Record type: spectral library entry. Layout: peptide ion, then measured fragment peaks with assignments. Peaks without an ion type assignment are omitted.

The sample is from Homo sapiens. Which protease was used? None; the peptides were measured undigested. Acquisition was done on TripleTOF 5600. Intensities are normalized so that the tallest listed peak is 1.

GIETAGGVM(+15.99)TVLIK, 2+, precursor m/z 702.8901
(129.103 0.193) (y1-H2O),(143.119 0.516) (a2),(147.112 0.122) (y1),(171.112 0.461) (b2),(260.195 0.218) (y2),
(373.283 0.214) (y3),(383.191 0.144) (b4-H2O),(401.211 0.148) (b4),(454.230 0.245) (b5-H2O),(472.246 0.097) (b5),
(720.427 0.191) (y6),(869.546 0.284) (y9-CH4SO),(876.519 0.106) (y8),(933.542 1.000) (y9),(1004.586 0.369) (y10),
(1105.633 0.210) (y11),(1234.681 0.118) (y12)
ID confidence: 0.99

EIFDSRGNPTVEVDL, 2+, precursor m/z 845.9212
(120.080 0.096) (F immonium),(215.138 0.378) (a2),(229.117 0.180) (y2-H2O),(243.135 0.110) (b2),(247.129 0.231) (y2),
(427.224 0.174) (internal PTVE),(475.242 0.104) (y4),(641.318 0.083) (internal PTVEVD),(772.408 0.109) (y7),(901.421 0.534) (b8-H2O),
(919.435 1.000) (b8),(1089.541 0.137) (a10),(1099.532 0.338) (b10-H2O),(1117.537 0.343) (b10),(1186.625 0.075) (y11),
(1188.609 0.469) (a11),(1198.587 0.229) (b11-H2O),(1216.609 0.895) (b11),(1301.630 0.083) (y12),(1327.616 0.257) (b12-H2O),
(1345.637 0.926) (b12),(1444.713 0.146) (b13),(1448.704 0.070) (y13)
ID confidence: 0.99

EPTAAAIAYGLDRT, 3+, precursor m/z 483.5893
(136.076 0.385) (Y immonium),(209.092 0.073) (b2-H2O),(244.129 0.039) (y4-NH3++),(276.166 0.101) (y2),(292.131 0.046) (internal AYG),
(310.141 0.097) (b3-H2O),(341.183 0.056) (internal PTAA),(381.177 0.213) (b4-H2O),(391.196 0.177) (y3),(452.218 0.300) (b5-H2O),
(470.232 0.051) (b5),(504.285 0.089) (y4),(523.253 0.242) (b6-H2O),(541.263 0.206) (b6),(561.304 1.000) (y5),
(636.341 0.108) (b7-H2O),(654.344 0.130) (b7),(707.372 0.090) (b8-H2O),(724.353 0.546) (y6),(725.393 0.044) (b8),
(795.397 0.209) (y7)
ID confidence: 0.90

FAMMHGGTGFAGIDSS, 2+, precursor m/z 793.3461
(110.070 0.217) (H immonium),(120.079 0.583) (F immonium),(175.074 0.188) (y2-H2O),(193.085 0.172) (y2),(219.111 0.448) (b2),
(286.138 0.208) (internal GID),(618.262 0.215) (b5),(675.292 0.162) (y14-H2O++),(732.295 0.200) (b7),(890.363 0.185) (b9),
(1009.431 0.320) (a10),(1037.436 0.297) (b10),(1108.467 0.201) (b11),(1165.490 1.000) (b12),(1278.575 0.184) (b13),
(1393.615 0.272) (b14)
ID confidence: 0.99